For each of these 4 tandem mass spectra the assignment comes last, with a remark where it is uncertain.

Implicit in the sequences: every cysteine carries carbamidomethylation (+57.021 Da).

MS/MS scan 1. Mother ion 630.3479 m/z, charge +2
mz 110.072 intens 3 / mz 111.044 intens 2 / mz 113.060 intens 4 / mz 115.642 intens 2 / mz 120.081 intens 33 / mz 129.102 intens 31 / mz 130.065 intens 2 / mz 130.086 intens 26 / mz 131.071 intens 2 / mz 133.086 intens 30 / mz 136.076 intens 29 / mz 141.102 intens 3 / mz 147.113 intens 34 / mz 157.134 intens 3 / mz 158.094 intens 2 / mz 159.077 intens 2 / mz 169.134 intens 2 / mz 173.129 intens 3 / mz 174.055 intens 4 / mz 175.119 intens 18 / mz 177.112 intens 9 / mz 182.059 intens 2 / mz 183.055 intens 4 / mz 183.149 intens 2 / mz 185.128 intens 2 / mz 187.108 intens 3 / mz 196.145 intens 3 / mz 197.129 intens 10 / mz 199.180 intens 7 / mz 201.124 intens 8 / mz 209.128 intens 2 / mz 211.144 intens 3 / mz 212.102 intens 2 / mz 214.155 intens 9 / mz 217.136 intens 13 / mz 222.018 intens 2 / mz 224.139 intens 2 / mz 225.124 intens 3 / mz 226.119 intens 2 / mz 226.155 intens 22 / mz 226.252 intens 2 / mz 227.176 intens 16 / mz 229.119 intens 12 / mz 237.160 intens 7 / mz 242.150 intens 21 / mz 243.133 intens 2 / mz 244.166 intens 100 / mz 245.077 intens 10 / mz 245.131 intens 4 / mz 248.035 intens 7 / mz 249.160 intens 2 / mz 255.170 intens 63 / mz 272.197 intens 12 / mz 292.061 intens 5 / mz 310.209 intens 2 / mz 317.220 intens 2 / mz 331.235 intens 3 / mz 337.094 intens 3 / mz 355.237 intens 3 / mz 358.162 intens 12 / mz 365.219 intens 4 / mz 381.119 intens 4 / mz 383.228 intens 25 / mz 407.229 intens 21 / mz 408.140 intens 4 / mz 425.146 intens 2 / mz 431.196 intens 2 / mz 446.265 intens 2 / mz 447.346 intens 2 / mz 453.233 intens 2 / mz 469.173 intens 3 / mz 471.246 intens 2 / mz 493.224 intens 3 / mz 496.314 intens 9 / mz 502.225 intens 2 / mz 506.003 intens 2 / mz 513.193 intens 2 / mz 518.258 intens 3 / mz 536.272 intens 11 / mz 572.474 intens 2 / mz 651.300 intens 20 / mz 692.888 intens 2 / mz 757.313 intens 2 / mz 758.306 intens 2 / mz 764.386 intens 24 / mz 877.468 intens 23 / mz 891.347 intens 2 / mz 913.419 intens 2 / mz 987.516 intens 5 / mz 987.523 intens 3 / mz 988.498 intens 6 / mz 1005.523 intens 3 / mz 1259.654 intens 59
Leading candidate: (fo)-IIQLLDEYPK (moderate)
Observed mass: 1258.681 Da
Ion assignments: 129.102 -> y1-H2O+, 130.086 -> y1-NH3+, 136.076 -> imm(Y), 147.113 -> y1+, 201.124 -> LD-CO internal, 214.155 -> IQ-CO internal, 226.155 -> y2-H2O+, 227.176 -> a2+, 229.119 -> LD internal, 237.160 -> b2-H2O+, 242.150 -> IQ internal, 244.166 -> y2+, 245.077 -> DE internal, 255.170 -> b2+, 355.237 -> a3+, 358.162 -> LDE internal, 365.219 -> b3-H2O+, 383.228 -> b3+, 407.229 -> y3+, 408.140 -> DEY internal, 471.246 -> LLDE internal, 496.314 -> b4+, 518.258 -> y4-H2O+, 536.272 -> y4+, 651.300 -> y5+, 764.386 -> y6+, 877.468 -> y7+, 987.516 -> y8-H2O+, 988.498 -> y8-NH3+, 1005.523 -> y8+

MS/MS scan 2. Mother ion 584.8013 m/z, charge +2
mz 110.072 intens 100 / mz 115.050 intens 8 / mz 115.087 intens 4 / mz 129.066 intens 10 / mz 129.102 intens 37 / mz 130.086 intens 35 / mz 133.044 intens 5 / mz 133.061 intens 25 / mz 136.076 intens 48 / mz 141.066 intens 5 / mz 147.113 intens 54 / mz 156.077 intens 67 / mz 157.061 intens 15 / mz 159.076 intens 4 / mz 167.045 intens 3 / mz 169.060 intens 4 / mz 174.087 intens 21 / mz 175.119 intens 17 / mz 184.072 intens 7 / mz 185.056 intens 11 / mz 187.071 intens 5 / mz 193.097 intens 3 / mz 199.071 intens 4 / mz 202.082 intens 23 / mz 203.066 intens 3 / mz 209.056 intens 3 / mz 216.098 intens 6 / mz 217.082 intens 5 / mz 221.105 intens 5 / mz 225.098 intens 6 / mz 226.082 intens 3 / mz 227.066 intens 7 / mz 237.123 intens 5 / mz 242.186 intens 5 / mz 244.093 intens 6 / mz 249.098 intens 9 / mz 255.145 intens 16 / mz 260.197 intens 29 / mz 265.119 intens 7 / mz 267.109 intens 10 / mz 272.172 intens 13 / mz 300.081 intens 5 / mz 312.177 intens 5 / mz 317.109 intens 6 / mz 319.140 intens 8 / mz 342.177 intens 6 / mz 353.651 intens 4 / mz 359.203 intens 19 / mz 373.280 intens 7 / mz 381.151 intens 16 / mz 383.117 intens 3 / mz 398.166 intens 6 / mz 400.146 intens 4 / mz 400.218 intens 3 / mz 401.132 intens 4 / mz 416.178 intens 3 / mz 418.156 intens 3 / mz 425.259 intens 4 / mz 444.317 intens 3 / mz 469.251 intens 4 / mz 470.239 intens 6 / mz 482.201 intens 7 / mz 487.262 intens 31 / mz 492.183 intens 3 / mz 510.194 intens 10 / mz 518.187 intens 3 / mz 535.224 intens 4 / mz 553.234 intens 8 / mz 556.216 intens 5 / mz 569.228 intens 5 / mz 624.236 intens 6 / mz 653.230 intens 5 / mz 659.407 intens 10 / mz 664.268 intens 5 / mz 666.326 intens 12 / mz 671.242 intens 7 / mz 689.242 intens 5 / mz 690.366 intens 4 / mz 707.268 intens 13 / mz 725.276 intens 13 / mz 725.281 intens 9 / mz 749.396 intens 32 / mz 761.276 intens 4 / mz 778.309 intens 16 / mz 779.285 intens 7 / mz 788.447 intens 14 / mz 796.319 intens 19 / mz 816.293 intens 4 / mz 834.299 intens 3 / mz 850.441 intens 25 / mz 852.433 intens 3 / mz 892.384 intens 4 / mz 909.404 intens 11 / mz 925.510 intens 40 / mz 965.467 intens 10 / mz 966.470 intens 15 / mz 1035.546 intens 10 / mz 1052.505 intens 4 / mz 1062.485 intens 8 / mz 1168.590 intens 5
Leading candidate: N(deam)QHENTALLK (strong)
Precursor error: -0.3 ppm
Observed mass: 1167.588 Da
Ion assignments: 110.072 -> imm(H), 129.102 -> y1-H2O+, 130.086 -> y1-NH3+, 147.113 -> y1+, 216.098 -> a2+, 226.082 -> b2-H2O+, 227.066 -> b2-NH3+, 242.186 -> y2-H2O+, 244.093 -> b2+, 260.197 -> y2+, 373.280 -> y3+, 381.151 -> b3+, 400.218 -> NTAL internal, 416.178 -> ENTA internal, 444.317 -> y4+, 482.201 -> a4+, 492.183 -> b4-H2O+, 510.194 -> b4+, 624.236 -> b5+, 659.407 -> y6+, 707.268 -> b6-H2O+, 725.281 -> b6+, 778.309 -> b7-H2O+, 788.447 -> y7+, 796.319 -> b7+, 892.384 -> b8-NH3+, 909.404 -> b8+, 925.510 -> y8+, 1168.590 -> precursor+

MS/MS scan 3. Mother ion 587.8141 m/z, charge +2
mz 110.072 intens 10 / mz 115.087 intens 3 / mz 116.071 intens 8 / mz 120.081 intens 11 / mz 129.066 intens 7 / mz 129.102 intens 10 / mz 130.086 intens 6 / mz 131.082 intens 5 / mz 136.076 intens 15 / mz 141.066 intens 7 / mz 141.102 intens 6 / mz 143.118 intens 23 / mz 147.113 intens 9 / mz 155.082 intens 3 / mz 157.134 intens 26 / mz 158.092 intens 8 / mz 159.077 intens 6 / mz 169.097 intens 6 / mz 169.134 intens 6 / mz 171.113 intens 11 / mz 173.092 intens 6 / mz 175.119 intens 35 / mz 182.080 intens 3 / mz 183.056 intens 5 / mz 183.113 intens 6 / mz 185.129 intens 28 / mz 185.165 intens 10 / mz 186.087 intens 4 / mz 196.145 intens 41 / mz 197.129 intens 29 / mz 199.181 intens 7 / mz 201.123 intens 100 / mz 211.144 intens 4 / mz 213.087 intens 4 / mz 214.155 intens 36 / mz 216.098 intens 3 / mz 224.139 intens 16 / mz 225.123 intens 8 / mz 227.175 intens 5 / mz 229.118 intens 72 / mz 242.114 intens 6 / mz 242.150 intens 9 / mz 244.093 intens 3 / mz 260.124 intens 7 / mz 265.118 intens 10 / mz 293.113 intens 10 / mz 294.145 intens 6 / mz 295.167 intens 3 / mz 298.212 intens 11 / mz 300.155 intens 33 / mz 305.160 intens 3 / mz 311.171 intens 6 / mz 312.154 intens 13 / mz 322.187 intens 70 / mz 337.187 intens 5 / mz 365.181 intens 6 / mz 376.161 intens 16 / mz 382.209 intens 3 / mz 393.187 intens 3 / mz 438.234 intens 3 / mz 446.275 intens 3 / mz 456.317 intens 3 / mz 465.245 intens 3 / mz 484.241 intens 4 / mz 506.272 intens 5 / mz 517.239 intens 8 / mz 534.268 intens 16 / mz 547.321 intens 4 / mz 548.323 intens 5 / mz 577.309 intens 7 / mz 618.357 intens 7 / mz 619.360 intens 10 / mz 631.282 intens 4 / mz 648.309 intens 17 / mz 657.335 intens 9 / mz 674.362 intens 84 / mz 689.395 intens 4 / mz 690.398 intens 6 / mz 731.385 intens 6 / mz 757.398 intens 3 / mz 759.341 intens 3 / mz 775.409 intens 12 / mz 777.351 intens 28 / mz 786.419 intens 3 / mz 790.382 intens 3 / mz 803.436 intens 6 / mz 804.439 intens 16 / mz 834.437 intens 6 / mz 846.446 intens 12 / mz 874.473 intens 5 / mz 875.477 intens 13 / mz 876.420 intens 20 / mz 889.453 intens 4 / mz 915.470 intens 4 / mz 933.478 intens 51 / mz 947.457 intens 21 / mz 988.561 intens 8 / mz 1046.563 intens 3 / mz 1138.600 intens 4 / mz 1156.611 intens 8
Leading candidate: QLSATPALW(diox)R (strong)
Precursor error: -0.5 ppm
Observed mass: 1173.614 Da
Ion assignments: 158.092 -> y1-NH3+, 175.119 -> y1+, 214.155 -> a2+, 224.139 -> b2-H2O+, 225.123 -> b2-NH3+, 242.114 -> SAT-H2O internal, 242.150 -> b2+, 260.124 -> SAT internal, 311.171 -> b3-H2O+, 312.154 -> b3-NH3+, 376.161 -> y2-NH3+, 382.209 -> b4-H2O+, 393.187 -> y2+, 484.241 -> b5-NH3+, 506.272 -> y3+, 577.309 -> y4+, 657.335 -> y5-NH3+, 674.362 -> y5+, 757.398 -> y6-H2O+, 775.409 -> y6+, 846.446 -> y7+, 915.470 -> y8-H2O+, 933.478 -> y8+, 1046.563 -> y9+

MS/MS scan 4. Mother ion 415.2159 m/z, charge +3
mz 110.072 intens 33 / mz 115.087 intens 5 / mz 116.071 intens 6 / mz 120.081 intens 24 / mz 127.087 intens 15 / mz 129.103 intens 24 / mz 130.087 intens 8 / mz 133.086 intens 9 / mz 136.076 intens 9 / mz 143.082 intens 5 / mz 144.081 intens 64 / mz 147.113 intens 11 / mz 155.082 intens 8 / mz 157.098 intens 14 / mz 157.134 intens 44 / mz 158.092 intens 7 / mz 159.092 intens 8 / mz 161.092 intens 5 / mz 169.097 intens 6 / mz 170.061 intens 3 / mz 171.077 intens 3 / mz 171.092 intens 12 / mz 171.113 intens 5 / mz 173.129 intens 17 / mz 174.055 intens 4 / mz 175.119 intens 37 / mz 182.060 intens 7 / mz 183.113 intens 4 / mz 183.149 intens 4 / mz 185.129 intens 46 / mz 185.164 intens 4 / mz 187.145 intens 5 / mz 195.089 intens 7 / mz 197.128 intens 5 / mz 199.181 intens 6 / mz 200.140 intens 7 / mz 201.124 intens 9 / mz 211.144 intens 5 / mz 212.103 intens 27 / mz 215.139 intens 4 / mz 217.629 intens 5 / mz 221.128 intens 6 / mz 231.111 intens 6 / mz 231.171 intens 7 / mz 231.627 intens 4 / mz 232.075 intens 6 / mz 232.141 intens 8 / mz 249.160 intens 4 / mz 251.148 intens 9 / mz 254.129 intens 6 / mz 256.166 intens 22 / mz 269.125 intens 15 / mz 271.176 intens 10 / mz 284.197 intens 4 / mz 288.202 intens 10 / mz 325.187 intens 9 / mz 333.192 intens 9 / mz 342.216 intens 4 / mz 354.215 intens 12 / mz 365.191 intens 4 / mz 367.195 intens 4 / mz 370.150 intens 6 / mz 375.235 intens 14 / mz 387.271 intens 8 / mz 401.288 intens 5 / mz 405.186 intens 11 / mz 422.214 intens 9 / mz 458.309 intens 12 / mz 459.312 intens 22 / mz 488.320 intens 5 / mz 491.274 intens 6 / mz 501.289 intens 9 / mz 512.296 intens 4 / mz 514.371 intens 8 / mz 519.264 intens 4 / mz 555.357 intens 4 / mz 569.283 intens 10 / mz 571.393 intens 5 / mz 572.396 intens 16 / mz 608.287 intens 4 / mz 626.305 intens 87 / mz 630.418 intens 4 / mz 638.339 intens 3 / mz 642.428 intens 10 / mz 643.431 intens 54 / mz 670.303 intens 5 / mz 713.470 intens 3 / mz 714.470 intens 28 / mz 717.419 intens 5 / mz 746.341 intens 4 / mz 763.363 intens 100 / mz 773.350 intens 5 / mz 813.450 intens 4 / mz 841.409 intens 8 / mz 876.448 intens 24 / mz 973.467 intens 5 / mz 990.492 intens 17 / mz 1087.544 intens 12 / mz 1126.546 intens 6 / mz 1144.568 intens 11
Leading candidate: VGPNLHGFW(kyn)GR (strong)
Precursor error: +0.1 ppm
Observed mass: 1242.626 Da
Ion assignments: 110.072 -> imm(H), 120.081 -> imm(F), 129.103 -> a2+, 157.098 -> b2+, 158.092 -> y1-NH3+, 159.092 -> imm(W), 175.119 -> y1+, 232.141 -> y2+, 269.125 -> GPN internal, 325.187 -> PNL internal, 365.191 -> NLH internal, 405.186 -> y3-NH3+, 422.214 -> y3+, 519.264 -> PNLHG internal, 569.283 -> y4+, 626.305 -> y5+, 746.341 -> y6-NH3+, 763.363 -> y6+, 876.448 -> y7+, 973.467 -> y8-NH3+, 990.492 -> y8+, 1087.544 -> y9+, 1144.568 -> y10+

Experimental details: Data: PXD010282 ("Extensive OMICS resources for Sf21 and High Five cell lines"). The study's record names Spodoptera frugiperda and Trichoplusia ni. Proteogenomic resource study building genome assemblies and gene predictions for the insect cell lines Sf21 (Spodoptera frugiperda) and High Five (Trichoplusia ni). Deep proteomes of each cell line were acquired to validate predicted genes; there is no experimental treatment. Digested with trypsin. Fragment m/z values are singly charged equivalents where a charge could be assigned, and as recorded otherwise.